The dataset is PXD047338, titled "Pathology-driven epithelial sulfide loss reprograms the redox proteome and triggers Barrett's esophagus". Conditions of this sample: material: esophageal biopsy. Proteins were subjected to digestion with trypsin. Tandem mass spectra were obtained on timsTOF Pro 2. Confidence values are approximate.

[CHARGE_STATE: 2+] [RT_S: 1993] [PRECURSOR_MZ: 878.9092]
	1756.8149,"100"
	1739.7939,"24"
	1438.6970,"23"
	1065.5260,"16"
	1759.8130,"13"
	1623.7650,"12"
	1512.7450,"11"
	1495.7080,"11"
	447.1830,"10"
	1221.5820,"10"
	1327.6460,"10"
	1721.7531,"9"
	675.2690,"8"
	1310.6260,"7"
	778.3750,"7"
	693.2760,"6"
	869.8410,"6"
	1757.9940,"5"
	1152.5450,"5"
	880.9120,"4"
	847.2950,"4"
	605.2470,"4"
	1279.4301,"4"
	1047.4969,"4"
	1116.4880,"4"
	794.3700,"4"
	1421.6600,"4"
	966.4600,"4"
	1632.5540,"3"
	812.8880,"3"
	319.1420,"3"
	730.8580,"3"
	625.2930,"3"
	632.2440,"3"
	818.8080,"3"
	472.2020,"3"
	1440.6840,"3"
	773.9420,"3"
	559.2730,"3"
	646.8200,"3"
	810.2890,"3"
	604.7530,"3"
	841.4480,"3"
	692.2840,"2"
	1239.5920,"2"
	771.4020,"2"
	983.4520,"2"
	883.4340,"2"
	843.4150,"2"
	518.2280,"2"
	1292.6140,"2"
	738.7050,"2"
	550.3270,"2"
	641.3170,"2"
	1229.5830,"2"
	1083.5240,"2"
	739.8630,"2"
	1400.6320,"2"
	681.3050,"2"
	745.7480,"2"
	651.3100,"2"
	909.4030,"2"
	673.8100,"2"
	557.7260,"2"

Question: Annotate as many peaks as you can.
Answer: 447.1830 = y4; 518.2280 = y5 +A; 605.2470 = y6 +S; 692.2840 = y7 +S; 1116.4880 = y11; 1229.5830 = y12 +L; 1400.6320 = y14 +GN; 641.3170 = b6; 778.3750 = b7 +H; 966.4600 = b9 +TS; 1065.5260 = b10 +V; 1152.5450 = b11 +S; 1239.5920 = b12 +S; 1310.6260 = b13 +A; 1438.6970 = b14 +Q; 1495.7080 = b15 +G; 1623.7650 = b16 +Q; 675.2690 = y7-NH3; 1221.5820 = b12-H2O; 1292.6140 = b13-H2O; 646.8200 = b13-H2O++; 1421.6600 = b14-NH3

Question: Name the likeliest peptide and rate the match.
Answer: {"LDQGNLHTSVSSAQGQD": 0.99}

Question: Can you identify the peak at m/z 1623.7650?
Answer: m/z: 1623.7650 | Ion: b16 | Description: the first 16 residues (LDQGNLHTSVSSAQGQ), charge 1+